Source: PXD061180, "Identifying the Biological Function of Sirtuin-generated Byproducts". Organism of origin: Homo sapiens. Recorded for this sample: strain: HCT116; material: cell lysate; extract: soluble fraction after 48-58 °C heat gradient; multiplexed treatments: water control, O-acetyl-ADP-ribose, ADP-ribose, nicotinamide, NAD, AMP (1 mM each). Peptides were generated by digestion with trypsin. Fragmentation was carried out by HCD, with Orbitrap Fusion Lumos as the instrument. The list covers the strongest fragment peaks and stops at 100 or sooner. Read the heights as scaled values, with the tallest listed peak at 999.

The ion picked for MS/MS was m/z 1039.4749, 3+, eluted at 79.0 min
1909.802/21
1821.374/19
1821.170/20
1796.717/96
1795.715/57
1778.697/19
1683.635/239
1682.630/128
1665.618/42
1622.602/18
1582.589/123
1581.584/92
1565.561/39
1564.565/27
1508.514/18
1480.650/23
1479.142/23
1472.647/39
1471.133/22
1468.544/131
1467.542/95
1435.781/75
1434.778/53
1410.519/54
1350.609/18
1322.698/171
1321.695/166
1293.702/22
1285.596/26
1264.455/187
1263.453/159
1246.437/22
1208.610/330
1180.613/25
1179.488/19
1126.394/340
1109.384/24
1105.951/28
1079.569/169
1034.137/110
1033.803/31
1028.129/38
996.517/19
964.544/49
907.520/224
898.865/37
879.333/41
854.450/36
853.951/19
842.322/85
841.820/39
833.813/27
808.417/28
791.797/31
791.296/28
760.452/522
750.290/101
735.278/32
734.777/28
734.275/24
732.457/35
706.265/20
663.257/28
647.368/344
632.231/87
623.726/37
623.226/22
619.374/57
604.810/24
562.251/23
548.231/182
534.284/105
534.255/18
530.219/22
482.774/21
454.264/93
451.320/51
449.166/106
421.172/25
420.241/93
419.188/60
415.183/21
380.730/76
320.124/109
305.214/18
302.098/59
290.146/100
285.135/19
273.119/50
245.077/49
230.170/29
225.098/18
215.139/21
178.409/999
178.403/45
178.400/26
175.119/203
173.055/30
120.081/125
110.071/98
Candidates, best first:
1) (tmtpro)-DNLLFGDEIITNGFHSC(cam)ESDEEDR (confidence 0.99)
Calculated monoisotopic mass: 3115.4001 Da | Precursor error: +0.9 ppm | Cleavages seen: 22 of 23 | Measured neutral mass: 3115.403 Da | Stretches of unproven order: S16-C17
Interpreted peaks: imm. H at 110.071 | imm. F at 120.081 | internal GD at 173.055 | y1 at 175.119 | internal IT at 215.139 | internal HS at 225.098 | internal DE at 245.077 | y2-NH3 at 273.119 | internal FH at 285.135 | y2 at 290.146 | internal GDE at 302.098 | cleaved tag at 305.214 | internal FGD at 320.124 | internal GDEI at 415.183 | y3 at 419.188 | b1 at 420.241 | internal FGDE at 449.166 | y4-H2O at 530.219 | b2 at 534.284 | y4 at 548.231 | a3 at 619.374 | y10-H2O^2 at 623.226 | y10^2 at 632.231 | b3 at 647.368 | y5 at 663.257 | a4 at 732.457 | y12^2 at 734.275 | y12^2 13C at 734.777 | y12^2 13C2 at 735.278 | y6 at 750.290 | b4 at 760.452 | y13^2 at 791.296 | y13^2 13C at 791.797 | y14^2 at 841.820 | y7 at 879.333 | b5 at 907.520 | b6 at 964.544 | p-NH3^3 at 1033.803 | p-NH3^3 13C at 1034.137 | b7 at 1079.569 | y9 at 1126.394 | a8 at 1180.613 | b8 at 1208.610 | y10-NH3 at 1246.437 | y10 at 1263.453 | y10 13C at 1264.455 | a9 at 1293.702 | b9 at 1321.695 | b9 13C at 1322.698 | y11 at 1410.519 | b10 at 1434.778 | b10 13C at 1435.781 | y12 at 1467.542 | y12 13C at 1468.544 | y13-NH3 at 1564.565 | y13-NH3 13C at 1565.561 | y13 at 1581.584 | y13 13C at 1582.589 | y14-NH3 at 1665.618 | y14 at 1682.630 | y14 13C at 1683.635 | y15-NH3 at 1778.697 | y15 at 1795.715 | y15 13C at 1796.717